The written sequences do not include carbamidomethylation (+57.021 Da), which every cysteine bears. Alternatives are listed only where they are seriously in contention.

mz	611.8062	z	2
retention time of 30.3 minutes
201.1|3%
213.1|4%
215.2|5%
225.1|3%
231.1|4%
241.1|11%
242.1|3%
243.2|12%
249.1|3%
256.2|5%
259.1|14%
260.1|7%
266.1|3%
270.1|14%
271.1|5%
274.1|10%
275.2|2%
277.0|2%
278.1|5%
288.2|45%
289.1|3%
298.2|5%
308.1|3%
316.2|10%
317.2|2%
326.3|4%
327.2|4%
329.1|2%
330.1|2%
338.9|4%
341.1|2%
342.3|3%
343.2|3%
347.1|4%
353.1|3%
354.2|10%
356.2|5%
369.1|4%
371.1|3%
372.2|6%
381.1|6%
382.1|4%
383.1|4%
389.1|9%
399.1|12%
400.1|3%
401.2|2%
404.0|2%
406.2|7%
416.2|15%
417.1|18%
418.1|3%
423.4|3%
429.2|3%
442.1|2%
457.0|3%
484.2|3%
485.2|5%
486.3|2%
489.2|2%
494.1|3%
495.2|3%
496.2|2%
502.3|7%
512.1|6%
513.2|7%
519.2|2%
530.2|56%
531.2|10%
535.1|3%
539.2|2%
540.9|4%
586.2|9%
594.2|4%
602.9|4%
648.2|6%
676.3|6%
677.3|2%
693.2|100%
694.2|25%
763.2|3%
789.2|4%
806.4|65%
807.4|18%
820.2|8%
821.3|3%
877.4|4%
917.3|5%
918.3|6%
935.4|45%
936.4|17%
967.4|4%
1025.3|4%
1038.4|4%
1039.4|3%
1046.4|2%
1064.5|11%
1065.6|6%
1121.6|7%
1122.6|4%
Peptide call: TGEELYNQIR
Probability correct: 99%
Chemical formula: C52H83N15O19; Share of listed intensity explained: 51%; Backbone bonds with an ion: 5 of 9; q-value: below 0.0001; Order not shown by the fragments: L5-N7, I9-R10
Peak identities: 270.1 -> y2-H2O or b3-H2O, 288.2 -> y2, 389.1 -> a4, 399.1 -> b4-H2O or y3-NH3, 416.2 -> y3, 417.1 -> b4, 418.1 -> b4 13C, 530.2 -> b5 or y4, 693.2 -> y5 or b6, 806.4 -> y6, 807.4 -> y6 13C, 935.4 -> y7 or b8, 1064.5 -> y8, 1065.6 -> y8 13C, 1121.6 -> y9, 1122.6 -> y9 13C

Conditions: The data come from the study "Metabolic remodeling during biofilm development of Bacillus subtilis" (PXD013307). The sample comes from Bacillus subtilis subsp. subtilis NCIB 3610 = ATCC 6051 = DSM 10. Sample details: strain: NCIB 3610; material: pellicle biofilm cells; time: 32 h. The proteins had been digested by trypsin. The fragments were produced by HCD. The fragment scans are low resolution (about ±0.5 m/z).